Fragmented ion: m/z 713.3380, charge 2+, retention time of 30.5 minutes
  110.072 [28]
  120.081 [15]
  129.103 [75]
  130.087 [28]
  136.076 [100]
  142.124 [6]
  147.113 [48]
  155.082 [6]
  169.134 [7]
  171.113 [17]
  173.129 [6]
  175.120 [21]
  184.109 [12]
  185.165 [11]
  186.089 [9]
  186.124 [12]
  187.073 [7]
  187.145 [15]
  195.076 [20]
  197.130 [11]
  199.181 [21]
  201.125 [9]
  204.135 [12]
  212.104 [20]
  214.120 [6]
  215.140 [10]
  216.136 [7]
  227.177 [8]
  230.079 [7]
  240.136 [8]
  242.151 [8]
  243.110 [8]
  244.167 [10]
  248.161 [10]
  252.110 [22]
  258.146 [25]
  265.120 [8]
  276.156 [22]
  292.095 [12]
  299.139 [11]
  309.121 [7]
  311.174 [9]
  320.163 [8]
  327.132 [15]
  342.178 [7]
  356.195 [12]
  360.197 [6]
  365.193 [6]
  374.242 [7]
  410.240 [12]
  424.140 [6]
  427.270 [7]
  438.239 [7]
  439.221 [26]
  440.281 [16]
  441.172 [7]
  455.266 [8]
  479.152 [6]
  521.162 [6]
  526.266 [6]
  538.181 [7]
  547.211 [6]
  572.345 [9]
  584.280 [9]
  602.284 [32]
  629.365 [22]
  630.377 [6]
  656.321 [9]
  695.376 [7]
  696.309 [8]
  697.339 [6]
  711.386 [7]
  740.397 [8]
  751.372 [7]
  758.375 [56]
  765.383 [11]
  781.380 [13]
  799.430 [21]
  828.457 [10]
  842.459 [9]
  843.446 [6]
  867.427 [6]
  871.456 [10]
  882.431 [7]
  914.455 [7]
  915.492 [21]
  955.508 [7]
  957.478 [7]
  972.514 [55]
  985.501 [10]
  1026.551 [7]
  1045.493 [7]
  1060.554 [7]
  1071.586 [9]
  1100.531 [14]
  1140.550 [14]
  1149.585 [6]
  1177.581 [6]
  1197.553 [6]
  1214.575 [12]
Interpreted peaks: {"147.11": "y1 +K", "276.16": "y2 +E", "439.22": "y3 +Y", "602.28": "y4 +Y", "758.38": "y6 +GV", "871.46": "y7 +I", "985.50": "y8 +N", "1100.53": "y9 +D", "1214.58": "y10 +N", "656.32": "y11++ +P", "212.10": "b2 +NP", "441.17": "b4 +ND", "129.10": "y1-H2O", "130.09": "y1-NH3", "258.15": "y2-H2O", "584.28": "y4-H2O", "1197.55": "y10-NH3", "195.08": "b2-NH3", "309.12": "b3-NH3", "184.11": "a2", "320.16": "int(GVY)", "327.13": "int(PND)", "136.08": "Y immonium"}
Call: NPNDNIGVYYEK - 0.99
Elemental formula: C63H92N16O22 | Precursor error: +3.0 ppm
Further peaks fit a co-eluting peptide: LGANVGSAQGPTGLGK (2+, m/z 713.89): b2 171.11, y2 204.14, b3 242.15, b4 356.20, y4 374.24, b5 455.27, y6 572.35, y7 629.37, y9 828.46, y10 915.49, y11 972.51, y12 1071.59

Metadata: Digestion was done with trypsin. Fragmentation | HCD.